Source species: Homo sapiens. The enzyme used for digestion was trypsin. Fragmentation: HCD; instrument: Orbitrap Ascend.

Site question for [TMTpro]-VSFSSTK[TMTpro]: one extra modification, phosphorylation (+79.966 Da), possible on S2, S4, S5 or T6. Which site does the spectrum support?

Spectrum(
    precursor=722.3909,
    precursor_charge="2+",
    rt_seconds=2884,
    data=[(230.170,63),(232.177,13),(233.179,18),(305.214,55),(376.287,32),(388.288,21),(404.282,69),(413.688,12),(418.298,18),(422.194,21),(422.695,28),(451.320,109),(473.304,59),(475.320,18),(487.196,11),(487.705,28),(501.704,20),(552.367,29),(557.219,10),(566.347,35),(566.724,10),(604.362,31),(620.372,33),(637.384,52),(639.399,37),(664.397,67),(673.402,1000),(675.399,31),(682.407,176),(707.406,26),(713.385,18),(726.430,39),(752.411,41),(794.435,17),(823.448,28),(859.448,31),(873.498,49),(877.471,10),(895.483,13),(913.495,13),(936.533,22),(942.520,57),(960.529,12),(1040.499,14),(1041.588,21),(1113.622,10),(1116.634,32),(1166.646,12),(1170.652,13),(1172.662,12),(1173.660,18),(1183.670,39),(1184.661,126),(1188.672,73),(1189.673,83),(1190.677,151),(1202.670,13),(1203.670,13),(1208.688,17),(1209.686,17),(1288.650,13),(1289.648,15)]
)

[TMTpro]-VS[Phospho]FSSTK[TMTpro], modified at S2. The observation of y4 at 726.430 and y5 at 873.498 is consistent with S2 and inconsistent with S4. The modification must be on S2, not on S5, to fit y3 at 639.399, y4 at 726.430 and y5 at 873.498. y3 at 639.399, y4 at 726.430 and y5 at 873.498 will fit S2 but will not fit T6.

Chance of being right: 99%
Fragment annotation: y1 +K[TMTpro] at 451.320 | y2 +T at 552.367 | y3 +S at 639.399 | y4 +S at 726.430 | y5 +F at 873.498 | y6 +S[Phospho] at 1040.499 | b1 +[TMTpro]-V at 404.282 | y6-H3PO4 at 942.520 | b2-H3PO4 at 473.304 | b3-H3PO4 at 620.372 | b4-H3PO4 at 707.406 | b5-H3PO4 at 794.435 | b6-H3PO4 at 895.483 | a1 at 376.287 | precursor-H3PO4^2+ at 673.402 | precursor-H2O^2+ at 713.385 | tag ion at 305.214